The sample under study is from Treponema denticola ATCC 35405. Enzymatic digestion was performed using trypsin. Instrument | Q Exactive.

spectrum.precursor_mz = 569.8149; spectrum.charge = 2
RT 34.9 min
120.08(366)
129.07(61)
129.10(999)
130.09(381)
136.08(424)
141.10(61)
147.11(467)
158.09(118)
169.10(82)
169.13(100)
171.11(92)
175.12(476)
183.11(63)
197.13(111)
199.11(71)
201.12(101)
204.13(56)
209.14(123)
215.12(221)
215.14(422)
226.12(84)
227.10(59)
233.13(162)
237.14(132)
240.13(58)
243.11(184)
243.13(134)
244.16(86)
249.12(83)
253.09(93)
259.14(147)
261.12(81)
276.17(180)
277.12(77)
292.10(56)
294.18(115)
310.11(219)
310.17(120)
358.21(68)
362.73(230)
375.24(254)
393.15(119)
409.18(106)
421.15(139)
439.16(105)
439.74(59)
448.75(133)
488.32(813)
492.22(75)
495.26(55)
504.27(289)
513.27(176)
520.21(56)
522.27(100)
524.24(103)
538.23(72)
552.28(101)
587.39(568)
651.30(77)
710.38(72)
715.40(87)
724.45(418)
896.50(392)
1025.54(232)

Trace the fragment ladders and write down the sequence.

The precursor ion (m/z 569.8149, charge 2+) has a neutral mass of 1137.615 Da.

y-ion series, C-terminus onward, starting at 19.018 (water plus a proton):
y1 175.12: +156.10 = R
y2 276.17: +101.05 = T
y3 375.24: +99.07 = V
y4 488.32: +113.08 = L/I
y5 587.39: +99.07 = V
y6 724.45: +137.06 = H
y8 896.50: +172.05 = maybe D + G; order not shown
y9 1025.54: +129.04 = E
From the last y ion up to MH+: 113.08 = L/I

From these steps alone: LE(172.05 Da)HVLVTR. L is written for L/I.

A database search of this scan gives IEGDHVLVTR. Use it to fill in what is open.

172.05 Da is GD, whose residues add up to 172.048.
The whole peptide comes to 1137.614 Da, against 1137.615 measured.

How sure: 0.99
Peak labels:
- 158.09: y1-NH3
- 175.12: y1
- 183.11: int(VT-H2O)
- 201.12: int(VT)
- 209.14: int(HV-CO)
- 215.14: a2
- 237.14: int(HV)
- 243.13: b2
- 253.09: int(DH)
- 259.14: y2-NH3
- 276.17: y2
- 310.11: int(GDH)
- 358.21: y3-NH3
- 362.73: y6++
- 375.24: y3
- 409.18: int(GDHV)
- 439.16: int(EGDH)
- 439.74: y8-H2O++
- 448.75: y8++
- 488.32: y4
- 504.27: y9-H2O++
- 513.27: y9++
- 587.39: y5
- 724.45: y6
- 896.50: y8
- 1025.54: y9